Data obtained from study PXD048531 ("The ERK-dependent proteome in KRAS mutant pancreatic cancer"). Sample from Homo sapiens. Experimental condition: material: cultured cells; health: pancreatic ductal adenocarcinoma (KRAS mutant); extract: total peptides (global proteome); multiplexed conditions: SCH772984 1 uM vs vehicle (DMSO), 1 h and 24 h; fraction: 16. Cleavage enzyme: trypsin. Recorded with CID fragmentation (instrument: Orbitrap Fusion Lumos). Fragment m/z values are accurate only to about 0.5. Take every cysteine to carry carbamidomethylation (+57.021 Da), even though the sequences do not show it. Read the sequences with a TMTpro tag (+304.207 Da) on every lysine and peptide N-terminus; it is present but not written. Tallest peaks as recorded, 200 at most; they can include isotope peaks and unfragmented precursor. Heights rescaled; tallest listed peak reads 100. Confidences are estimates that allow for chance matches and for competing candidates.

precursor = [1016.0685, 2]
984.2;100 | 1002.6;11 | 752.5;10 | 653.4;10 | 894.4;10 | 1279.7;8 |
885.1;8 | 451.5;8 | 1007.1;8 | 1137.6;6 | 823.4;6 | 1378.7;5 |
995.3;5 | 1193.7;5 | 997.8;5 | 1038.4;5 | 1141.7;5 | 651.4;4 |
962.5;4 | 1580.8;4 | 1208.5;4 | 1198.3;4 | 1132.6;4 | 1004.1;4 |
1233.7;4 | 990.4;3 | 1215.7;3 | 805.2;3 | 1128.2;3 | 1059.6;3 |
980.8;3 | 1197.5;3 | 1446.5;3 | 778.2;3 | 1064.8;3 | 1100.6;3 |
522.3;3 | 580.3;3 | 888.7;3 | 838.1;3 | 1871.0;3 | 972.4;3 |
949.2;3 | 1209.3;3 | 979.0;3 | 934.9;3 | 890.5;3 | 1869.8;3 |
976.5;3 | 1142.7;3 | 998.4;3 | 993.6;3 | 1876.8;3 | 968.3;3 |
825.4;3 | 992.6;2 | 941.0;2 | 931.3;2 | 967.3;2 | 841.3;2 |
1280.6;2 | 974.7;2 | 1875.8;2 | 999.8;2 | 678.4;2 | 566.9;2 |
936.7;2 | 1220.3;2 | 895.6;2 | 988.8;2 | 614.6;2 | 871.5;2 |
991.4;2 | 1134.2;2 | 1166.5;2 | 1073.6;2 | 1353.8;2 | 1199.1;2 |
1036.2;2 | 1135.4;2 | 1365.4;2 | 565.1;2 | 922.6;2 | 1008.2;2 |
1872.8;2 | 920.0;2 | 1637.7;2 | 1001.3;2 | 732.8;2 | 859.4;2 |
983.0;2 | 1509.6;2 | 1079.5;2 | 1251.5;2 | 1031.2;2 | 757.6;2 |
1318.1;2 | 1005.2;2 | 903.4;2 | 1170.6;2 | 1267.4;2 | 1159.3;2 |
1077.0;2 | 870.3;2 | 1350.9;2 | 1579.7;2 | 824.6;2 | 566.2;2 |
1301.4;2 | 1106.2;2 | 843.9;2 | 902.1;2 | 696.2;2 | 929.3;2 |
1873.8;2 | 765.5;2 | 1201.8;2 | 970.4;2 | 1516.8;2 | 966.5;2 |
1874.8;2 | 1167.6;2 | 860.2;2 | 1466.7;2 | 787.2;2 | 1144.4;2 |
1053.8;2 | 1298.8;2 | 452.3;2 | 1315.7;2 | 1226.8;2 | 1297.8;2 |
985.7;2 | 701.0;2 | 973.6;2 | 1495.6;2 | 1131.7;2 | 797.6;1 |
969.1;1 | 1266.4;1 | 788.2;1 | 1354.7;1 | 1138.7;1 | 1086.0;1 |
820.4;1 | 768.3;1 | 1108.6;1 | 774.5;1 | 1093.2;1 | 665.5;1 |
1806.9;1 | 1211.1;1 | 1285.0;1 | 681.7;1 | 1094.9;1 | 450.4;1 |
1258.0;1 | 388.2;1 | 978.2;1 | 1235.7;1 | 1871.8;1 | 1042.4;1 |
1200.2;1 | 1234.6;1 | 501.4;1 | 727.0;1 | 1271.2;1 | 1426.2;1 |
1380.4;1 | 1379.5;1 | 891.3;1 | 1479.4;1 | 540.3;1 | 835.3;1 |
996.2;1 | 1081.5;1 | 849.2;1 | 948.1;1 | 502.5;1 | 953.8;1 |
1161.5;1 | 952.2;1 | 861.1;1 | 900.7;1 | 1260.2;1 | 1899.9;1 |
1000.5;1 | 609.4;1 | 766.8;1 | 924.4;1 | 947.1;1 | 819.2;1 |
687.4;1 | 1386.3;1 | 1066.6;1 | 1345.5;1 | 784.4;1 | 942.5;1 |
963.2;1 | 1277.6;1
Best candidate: M[Oxidation]LLCEAVAAVMAK
Probability: 0.99
Could also be: n/a
Mods: oxidation on M1
Calculated monoisotopic mass: 2030.1224 Da
Precursor mass error: +0.0 ppm
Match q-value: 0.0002
Protein match: Arginine--tRNA ligase, cytoplasmic (RARS1, P54136)
Protein positions: 635-647
Protein's organism: Homo sapiens
Observed mass: 2030.122 Da
Residues the ladder does not order: M1-L3
Ion assignments: 522.3 y(2), 653.4 y(3), 678.4 b(3), 752.5 y(4), 894.4 y(6), 895.6 y(6) iso1, 976.5 y(7)-NH3, 993.6 y(7), 1007.1 precursor-H2O^2, 1064.8 y(8), 1137.6 b(7), 1138.7 b(7) iso1, 1193.7 y(9), 1279.7 b(9), 1280.6 b(9) iso1, 1353.8 y(10), 1354.7 y(10) iso1, 1378.7 b(10), 1580.8 b(12)